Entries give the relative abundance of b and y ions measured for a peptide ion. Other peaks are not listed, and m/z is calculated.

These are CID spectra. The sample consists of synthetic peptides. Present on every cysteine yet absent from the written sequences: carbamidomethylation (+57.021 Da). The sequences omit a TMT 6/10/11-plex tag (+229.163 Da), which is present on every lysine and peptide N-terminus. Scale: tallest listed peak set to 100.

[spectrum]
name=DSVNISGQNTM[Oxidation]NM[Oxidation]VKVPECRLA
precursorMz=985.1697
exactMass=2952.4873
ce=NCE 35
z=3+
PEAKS
345.197 : 12.5 b1
519.271 : 50.0 y4
645.341 : 25.0 b4
745.366 : 100.0 y6
758.425 : 25.0 b5
844.435 : 25.0 y7
845.457 : 25.0 b6
1030.537 : 12.5 b8
1055.026 : 25.0 y16 2+
1098.542 : 12.5 y17 2+
1105.072 : 75.0 b16 2+
1201.693 : 12.5 y8
1218.119 : 37.5 b18 2+
1305.156 : 25.0 y21 2+

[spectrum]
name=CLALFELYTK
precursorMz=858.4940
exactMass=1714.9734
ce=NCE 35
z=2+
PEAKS
376.276 : 33.0 y1
390.201 : 46.0 b1
441.760 : 2.0 y5 2+
477.323 : 47.0 y2
503.285 : 47.0 b2
574.322 : 98.0 b3
640.387 : 72.0 y3
687.406 : 95.0 b4
753.471 : 80.0 y4
834.474 : 59.0 b5
882.513 : 54.0 y5
963.517 : 91.0 b6
1029.582 : 100.0 y6
1076.601 : 68.0 b7
1142.666 : 72.0 y7
1213.703 : 57.0 y8
1239.665 : 31.0 b8
1326.787 : 40.0 y9
1340.712 : 19.0 b9

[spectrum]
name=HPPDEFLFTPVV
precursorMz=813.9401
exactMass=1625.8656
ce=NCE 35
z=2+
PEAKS
314.207 : 30.0 y3
367.229 : 10.0 b1
415.255 : 13.0 y4
476.740 : 9.0 b6 2+
562.324 : 2.0 y5
606.816 : 43.0 b8 2+
657.340 : 60.0 b9 2+
675.408 : 2.0 y6
676.362 : 7.0 b4
705.866 : 10.0 b10 2+
755.401 : 100.0 b11 2+
951.519 : 2.0 y8
952.473 : 6.0 b6
1065.557 : 21.0 b7
1066.546 : 8.0 y9
1212.625 : 32.0 b8
1260.651 : 9.0 y11
1313.673 : 55.0 b9

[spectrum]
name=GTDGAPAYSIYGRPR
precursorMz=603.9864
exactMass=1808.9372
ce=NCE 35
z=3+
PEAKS
175.119 : 2.0 y1
243.151 : 1.0 y4 2+
272.172 : 11.0 y2
287.192 : 2.0 b1
324.682 : 6.0 y5 2+
381.224 : 5.0 y6 2+
388.239 : 2.0 b2
424.741 : 13.0 y7 2+
428.273 : 1.0 y3
485.294 : 18.0 y4
503.266 : 56.0 b3
506.272 : 12.0 y8 2+
541.791 : 2.0 y9 2+
560.288 : 17.0 b4
590.317 : 26.0 y10 2+
625.836 : 3.0 y11 2+
631.325 : 100.0 b5
648.358 : 29.0 y5
654.346 : 76.0 y12 2+
711.860 : 6.0 y13 2+
728.378 : 3.0 b6
761.442 : 12.0 y6
762.384 : 8.0 y14 2+
769.894 : 17.0 b13 2+
799.415 : 43.0 b7
818.420 : 20.0 b14 2+
848.474 : 15.0 y7
962.478 : 6.0 b8
1011.537 : 3.0 y8
1049.510 : 9.0 b9
1082.574 : 2.0 y9
1162.594 : 5.0 b10
1179.627 : 1.0 y10

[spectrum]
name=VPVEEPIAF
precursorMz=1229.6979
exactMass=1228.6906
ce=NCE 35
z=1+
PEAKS
426.291 : 2.0 b2
447.260 : 10.0 y4
525.360 : 9.0 b3
576.303 : 2.0 y5
654.402 : 36.0 b4
783.445 : 100.0 b5
880.498 : 12.0 b6
901.467 : 56.0 y8
993.582 : 42.0 b7
1064.619 : 68.0 b8

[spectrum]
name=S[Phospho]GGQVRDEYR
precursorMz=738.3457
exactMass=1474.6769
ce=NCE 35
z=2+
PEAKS
338.182 : 100.0 y2
397.169 : 10.0 b1
467.225 : 70.0 y3
483.244 : 1.0 y7 2+
505.237 : 2.0 b7 2+
511.211 : 2.0 b3
540.265 : 9.0 y9 2+
582.252 : 16.0 y4
639.270 : 3.0 b4
651.290 : 5.0 b9 2+
837.421 : 3.0 y6
894.440 : 5.0 b6
1009.467 : 40.0 b7
1022.501 : 5.0 y8
1079.523 : 16.0 y9
1138.509 : 27.0 b8
1301.573 : 6.0 b9

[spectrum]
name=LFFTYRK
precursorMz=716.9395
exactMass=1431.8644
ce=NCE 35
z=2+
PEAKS
343.254 : 50.0 b1
376.276 : 79.0 y1
472.282 : 7.0 y5 2+
490.323 : 42.0 b2
529.305 : 22.0 b6 2+
532.377 : 7.0 y2
545.816 : 14.0 y6 2+
637.391 : 32.0 b3
695.440 : 100.0 y3
738.439 : 16.0 b4
796.488 : 24.0 y4
901.502 : 8.0 b5
943.556 : 50.0 y5
1057.603 : 68.0 b6
1090.625 : 99.0 y6

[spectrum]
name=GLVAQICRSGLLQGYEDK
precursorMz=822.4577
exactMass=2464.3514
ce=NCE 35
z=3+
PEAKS
287.192 : 4.0 b1
376.276 : 33.0 y1
400.276 : 10.0 b2
484.748 : 1.0 y6 2+
491.303 : 9.0 y2
499.344 : 12.0 b3
564.331 : 6.0 b8 2+
570.381 : 8.0 b4
607.847 : 4.0 b9 2+
620.345 : 8.0 y3
626.343 : 2.0 y9 2+
636.358 : 2.0 b10 2+
692.900 : 12.0 b11 2+
698.440 : 15.0 b5
747.909 : 4.0 y11 2+
749.442 : 12.0 b12 2+
783.409 : 7.0 y4
811.524 : 9.0 b6
840.430 : 20.0 y5
841.982 : 10.0 b14 2+
884.467 : 7.0 y13 2+
923.514 : 11.0 b15 2+
948.496 : 4.0 y14 2+
968.489 : 7.0 y6
971.555 : 5.0 b7
984.015 : 25.0 y15 2+
988.035 : 22.0 b16 2+
1033.549 : 19.0 y16 2+
1045.549 : 100.0 b17 2+
1081.573 : 7.0 y7
1090.091 : 4.0 y17 2+
1127.656 : 1.0 b8
1194.657 : 1.0 y8
1251.678 : 4.0 y9
1338.710 : 4.0 y10
1384.793 : 3.0 b11
1497.877 : 4.0 b12
1625.936 : 2.0 b13